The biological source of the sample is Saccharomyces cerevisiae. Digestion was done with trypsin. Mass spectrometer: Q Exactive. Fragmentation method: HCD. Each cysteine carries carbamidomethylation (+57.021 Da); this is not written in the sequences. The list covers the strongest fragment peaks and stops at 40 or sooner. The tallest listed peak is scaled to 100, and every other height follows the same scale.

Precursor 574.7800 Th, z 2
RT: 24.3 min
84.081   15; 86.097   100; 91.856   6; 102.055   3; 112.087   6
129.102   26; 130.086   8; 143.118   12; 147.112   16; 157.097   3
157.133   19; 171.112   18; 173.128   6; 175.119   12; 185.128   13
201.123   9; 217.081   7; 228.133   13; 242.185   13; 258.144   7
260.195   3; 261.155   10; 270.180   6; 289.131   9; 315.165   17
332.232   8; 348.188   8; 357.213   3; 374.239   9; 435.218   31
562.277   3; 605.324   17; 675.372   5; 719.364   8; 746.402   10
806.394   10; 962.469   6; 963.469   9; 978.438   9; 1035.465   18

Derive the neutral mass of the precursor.
1147.545 Da, the result of (m/z minus 1.00728) times 2.

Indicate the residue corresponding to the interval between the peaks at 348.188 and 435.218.
Subtraction gives 87.030, which matches the residue mass of serine (S) (87.032).

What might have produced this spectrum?
LGGDSNGISSGGK
Certainty: very high, 99%
Other possibilities: n/a

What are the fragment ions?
{"imm. K-NH3": 84.081, "imm. L/I": 86.097, "y1-H2O": 129.102, "y1-NH3": 130.086, "a2": 143.118, "y1": 147.112, "b2": 171.112, "int. IS-CO": 173.128, "int. IS": 201.123, "b3": 228.133, "int. GIS": 258.144, "y3": 261.155, "y4": 348.188, "y5": 435.218, "y7": 605.324, "y8": 719.364, "y9": 806.394, "y11": 978.438, "y12": 1035.465}

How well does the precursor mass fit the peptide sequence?
That is an error of -1.3 ppm, since the calculated m/z is 574.7807.

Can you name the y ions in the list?
y1, y3, y4, y5, y7, y8, y9, y11 and y12.